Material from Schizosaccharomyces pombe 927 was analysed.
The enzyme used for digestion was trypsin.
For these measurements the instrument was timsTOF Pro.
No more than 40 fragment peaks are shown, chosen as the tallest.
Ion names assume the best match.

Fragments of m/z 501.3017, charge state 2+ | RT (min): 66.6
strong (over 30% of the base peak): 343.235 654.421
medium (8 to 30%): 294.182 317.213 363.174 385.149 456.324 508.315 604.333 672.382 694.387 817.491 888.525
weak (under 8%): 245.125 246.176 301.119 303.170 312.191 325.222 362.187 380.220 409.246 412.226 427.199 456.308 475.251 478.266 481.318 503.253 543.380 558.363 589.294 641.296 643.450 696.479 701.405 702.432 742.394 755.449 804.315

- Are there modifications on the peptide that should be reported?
  Modifications to report: none.

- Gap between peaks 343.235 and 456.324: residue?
  The interval measures 113.089 and matches leucine or isoleucine (L/I), residue mass 113.084.

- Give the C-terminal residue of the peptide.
  Lysine (K).

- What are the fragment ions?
  y3 343.235; y4 456.324; y6 654.421; y7 817.491; y7^2 409.246; y8 888.525; int PTL-18 294.182; int PTL 312.191; int PTLPV 508.315

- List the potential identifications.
  LAYPTLPVK
Probability: 99%